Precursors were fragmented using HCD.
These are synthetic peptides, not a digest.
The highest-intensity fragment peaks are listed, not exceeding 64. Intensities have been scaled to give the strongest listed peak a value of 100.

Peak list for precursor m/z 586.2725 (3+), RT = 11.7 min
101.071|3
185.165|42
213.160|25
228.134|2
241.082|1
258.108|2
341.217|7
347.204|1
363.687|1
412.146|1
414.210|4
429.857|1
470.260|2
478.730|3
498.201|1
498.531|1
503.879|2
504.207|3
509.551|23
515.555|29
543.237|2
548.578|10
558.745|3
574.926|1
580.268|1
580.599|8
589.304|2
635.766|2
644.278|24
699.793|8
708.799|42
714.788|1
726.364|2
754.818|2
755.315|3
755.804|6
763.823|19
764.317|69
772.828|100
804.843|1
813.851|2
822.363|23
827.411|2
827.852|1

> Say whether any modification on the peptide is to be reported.
Yes. To report: carbamidomethylation on C7.

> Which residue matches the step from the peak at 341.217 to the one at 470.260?
The residue matching the gap of 129.043 is glutamate (E), residue mass 129.043.

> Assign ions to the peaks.
772.828 is y(13)++, 764.317 is y(13)-NH3++, 185.165 is a(2), 708.799 is y(12)++, 515.555 is y(13)+++, 213.160 is b(2), 644.278 is y(11)++, 822.363 is y(14)++, 763.823 is y(13)-H2O++, 548.578 is y(14)+++, 699.793 is y(12)-H2O++, 580.599 is prec-NH3+++, 341.217 is b(3), 414.210 is y(7)++, 478.730 is y(8)++, 101.071 is Imm-Q, 558.745 is y(9)++, 635.766 is y(11)-NH3++, 228.134 is int(VQ), 258.108 is int(QE), 589.304 is y(5), 726.364 is y(6), 470.260 is b(4), 827.411 is y(7), 813.851 is y(14)-NH3++, 580.268 is prec-H2O+++, 363.687 is y(6)++, 347.204 is y(3)

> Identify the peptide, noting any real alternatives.
1. IVQENGC(+57.02)ETHNQTAR [secure]